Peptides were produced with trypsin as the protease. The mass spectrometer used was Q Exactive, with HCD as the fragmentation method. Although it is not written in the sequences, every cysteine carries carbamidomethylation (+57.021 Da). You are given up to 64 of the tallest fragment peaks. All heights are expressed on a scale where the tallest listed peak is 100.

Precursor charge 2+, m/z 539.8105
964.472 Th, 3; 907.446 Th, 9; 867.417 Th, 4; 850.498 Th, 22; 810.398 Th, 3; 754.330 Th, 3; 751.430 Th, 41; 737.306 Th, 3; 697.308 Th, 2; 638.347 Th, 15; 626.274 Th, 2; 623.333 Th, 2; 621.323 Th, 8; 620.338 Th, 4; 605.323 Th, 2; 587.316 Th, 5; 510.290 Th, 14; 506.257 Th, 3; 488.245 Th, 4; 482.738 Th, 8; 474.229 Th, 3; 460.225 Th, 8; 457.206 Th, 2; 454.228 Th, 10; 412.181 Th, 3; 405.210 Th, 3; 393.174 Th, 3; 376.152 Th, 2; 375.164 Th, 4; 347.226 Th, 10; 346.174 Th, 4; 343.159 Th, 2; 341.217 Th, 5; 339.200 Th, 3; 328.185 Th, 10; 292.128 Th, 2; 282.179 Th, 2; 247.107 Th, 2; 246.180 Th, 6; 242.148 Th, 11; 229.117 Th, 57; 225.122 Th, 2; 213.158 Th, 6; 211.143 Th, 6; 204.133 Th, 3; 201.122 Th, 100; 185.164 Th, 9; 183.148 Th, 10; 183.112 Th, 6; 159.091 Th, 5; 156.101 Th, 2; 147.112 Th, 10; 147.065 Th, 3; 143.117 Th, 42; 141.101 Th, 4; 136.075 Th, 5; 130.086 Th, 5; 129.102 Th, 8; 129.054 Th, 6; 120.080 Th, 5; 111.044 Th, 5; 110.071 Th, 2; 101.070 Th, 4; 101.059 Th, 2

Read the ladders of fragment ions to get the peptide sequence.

The 2+ precursor ion, m/z 539.8105, has neutral mass 1077.606 Da.

y ladder from the C-terminus, baseline water + proton = 19.018:
y1 147.112: +128.094 = K
y2 246.180: +99.068 = V
y3 347.226: +101.046 = T
y4 510.290: +163.064 = Y
y5 638.347: +128.057 = Q
y6 751.430: +113.083 = L/I
y7 850.498: +99.068 = V
From the final y ion to the whole peptide (MH+): 228.12 = possibly D + L/I, or E + V (order not shown)

b ladder as read from the N-terminus, with a proton (1.007) as the base:
b2 229.117: +228.110 = possibly D + L/I, or E + V, or M + P (order not shown)
b3 328.185: +99.068 = V

So far the sequence reads <228.110>VLQYTVK, with masses in place of the unread parts. Mass does not tell L from I, so L stands for either.

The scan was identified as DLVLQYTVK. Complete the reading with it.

DL accounts for the 228.110 gap (calc. 228.111).
The peptide's calculated mass is 1077.607 Da.

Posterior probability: 0.99
Peak labels: immonium Q at 101.070 | y1-H2O at 129.102 | y1-NH3 at 130.086 | immonium Y at 136.075 | y1 at 147.112 | int. LV-CO at 185.164 | a2 at 201.122 | int. LV at 213.158 | b2 at 229.117 | int. LQ at 242.148 | y2 at 246.180 | int. QY at 292.128 | b3 at 328.185 | int. VLQ at 341.217 | y3 at 347.226 | int. QYT-H2O at 375.164 | int. QYT at 393.174 | int. LQY at 405.210 | int. LQYT at 506.257 | y4 at 510.290 | y5-H2O at 620.338 | y5-NH3 at 621.323 | y5 at 638.347 | y6 at 751.430 | y7 at 850.498